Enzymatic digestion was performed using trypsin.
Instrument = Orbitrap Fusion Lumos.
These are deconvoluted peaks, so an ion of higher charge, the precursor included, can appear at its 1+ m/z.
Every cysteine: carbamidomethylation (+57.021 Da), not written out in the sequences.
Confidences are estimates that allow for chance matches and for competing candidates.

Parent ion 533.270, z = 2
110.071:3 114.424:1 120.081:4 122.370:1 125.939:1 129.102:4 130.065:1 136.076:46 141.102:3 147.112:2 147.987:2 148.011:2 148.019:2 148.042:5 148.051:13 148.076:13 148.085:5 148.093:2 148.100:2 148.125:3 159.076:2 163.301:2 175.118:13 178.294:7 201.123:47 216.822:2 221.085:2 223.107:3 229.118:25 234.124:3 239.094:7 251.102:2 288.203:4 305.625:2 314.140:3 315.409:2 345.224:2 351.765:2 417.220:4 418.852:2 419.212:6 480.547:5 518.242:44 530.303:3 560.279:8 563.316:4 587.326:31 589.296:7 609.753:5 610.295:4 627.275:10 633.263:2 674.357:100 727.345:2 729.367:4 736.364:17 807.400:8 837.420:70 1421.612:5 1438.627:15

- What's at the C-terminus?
  R = arginine.

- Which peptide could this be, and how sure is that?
  DLYSGLNQR (confident)

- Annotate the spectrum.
  175.118 y1 +R, 417.220 y3 +NQ, 530.303 y4 +L, 587.326 y5 +G, 674.357 y6 +S, 837.420 y7 +Y, 419.212 y7^2+, 229.118 b2 +DL, 201.123 a2, 223.107 YS-CO internal, 251.102 YS internal, 136.076 imm. Y

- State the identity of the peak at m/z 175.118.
  mz=175.118; ion=y1; description=the last residue (R), charge 1+